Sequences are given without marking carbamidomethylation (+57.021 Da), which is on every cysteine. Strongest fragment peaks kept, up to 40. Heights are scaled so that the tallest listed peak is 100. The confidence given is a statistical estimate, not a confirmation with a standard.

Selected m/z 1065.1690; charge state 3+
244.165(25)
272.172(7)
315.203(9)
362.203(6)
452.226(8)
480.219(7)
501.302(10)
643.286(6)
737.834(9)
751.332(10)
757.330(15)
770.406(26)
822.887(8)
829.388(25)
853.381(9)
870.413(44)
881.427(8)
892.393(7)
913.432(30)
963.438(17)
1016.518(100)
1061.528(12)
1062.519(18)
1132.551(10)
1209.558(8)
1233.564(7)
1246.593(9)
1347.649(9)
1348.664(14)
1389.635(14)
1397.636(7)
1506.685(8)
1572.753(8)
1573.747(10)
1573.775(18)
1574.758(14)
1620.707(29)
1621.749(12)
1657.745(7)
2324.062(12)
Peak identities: y2 +PK at 244.165, y3 +A at 315.203, y5 +SV at 501.302, y8 +GPD at 770.406, y10 +YQ at 1061.528, y11 +A at 1132.551, y12 +N at 1246.593, y13 +T at 1347.649, y15 +PQ at 1572.753, y22 at 2324.062, b4 at 480.219, b5 +Y at 643.286, b6 +N at 757.330, b7 +I at 870.413, b10 +PEH at 1233.564, b13 +SSV at 1506.685, b14 +N(deam) at 1621.749, y9-NH3 at 881.427, b7-NH3 at 853.381, b12-H2O at 1389.635, a4 at 452.226, y13 iso1 at 1348.664, y15 iso1 at 1573.747, y15 iso2 at 1574.758
Possible sequences:
1. IDNHYNIPEHSSVN(deam)PQTNAYQGPDSVAPK (prob. 75%)
2. IDNHYNIPEHSSVNPQ(deam)TNAYQGPDSVAPK (prob. 10%)
3. IDNHYNIPEHSSVNPQTNAYQGPDSVAPK isolated at M+1 (prob. 5%)
From protein: Uncharacterized protein (SMACR_05340, A0A8S8ZSR6)

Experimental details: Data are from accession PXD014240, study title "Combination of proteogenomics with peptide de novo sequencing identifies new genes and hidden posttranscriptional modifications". The analysed material came from Sordaria macrospora. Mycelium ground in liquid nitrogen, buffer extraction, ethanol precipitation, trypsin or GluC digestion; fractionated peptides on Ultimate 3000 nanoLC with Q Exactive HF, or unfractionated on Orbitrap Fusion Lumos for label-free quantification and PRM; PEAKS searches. The sample: strain: R19027 (wild type); genotype: wild type; genome: PRJNA391581; material: mycelium; time: 7 days; medium: BMM liquid medium; method: trypsin digestion, pH 8. Digestion enzyme: trypsin.